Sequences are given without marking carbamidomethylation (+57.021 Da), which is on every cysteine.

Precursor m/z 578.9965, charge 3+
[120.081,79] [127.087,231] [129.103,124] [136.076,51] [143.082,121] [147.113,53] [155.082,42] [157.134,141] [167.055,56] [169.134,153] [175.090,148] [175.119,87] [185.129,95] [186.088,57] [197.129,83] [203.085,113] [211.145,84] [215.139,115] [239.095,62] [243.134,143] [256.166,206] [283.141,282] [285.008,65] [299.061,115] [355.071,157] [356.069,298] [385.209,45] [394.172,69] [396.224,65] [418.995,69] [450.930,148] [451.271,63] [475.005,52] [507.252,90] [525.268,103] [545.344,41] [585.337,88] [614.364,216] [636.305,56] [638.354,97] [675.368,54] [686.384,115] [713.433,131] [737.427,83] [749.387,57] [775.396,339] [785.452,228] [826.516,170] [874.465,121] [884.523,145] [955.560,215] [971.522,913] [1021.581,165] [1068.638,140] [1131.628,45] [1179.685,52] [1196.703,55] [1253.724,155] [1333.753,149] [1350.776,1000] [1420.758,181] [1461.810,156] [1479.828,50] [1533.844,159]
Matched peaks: y1 +K 147.113, y5 614.364, y6 +V 713.433, y7 +L 826.516, y8 +E 955.560, y9 +L 1068.638, y10 +Q 1196.703, y11 +G 1253.724, y12 +P 1350.776, y13 +E 1479.828, b2 +AA 143.082, b3 +L 256.166, b4 +E 385.209, y1-H2O 129.103, y10-NH3 1179.685, y12-NH3 1333.753, y13-H2O 1461.810, internal PGQ 283.141, internal PGQL 396.224, internal PGQLE 525.268, internal PGQLEL 638.354
Plausible peptides:
* AALEPGQLELVKPNQK (confidence 0.99)
Calculated monoisotopic mass: 1733.9676 Da | Bonds covered: 11 of 15 | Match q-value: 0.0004 | Stretches of unproven order: K12-Q15

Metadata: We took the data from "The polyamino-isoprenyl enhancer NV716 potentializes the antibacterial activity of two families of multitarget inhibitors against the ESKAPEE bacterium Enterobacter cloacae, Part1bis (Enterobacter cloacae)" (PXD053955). Source organism: Enterobacter cloacae. Sample details: strain: ATCC 23355; material: cell lysate; extract: streptavidin enrichment of click-labelled proteins. Enzyme used for proteolysis: trypsin. Acquired on Q Exactive Plus. Fragment peaks have been charge-reduced to 1+ wherever their charge could be determined.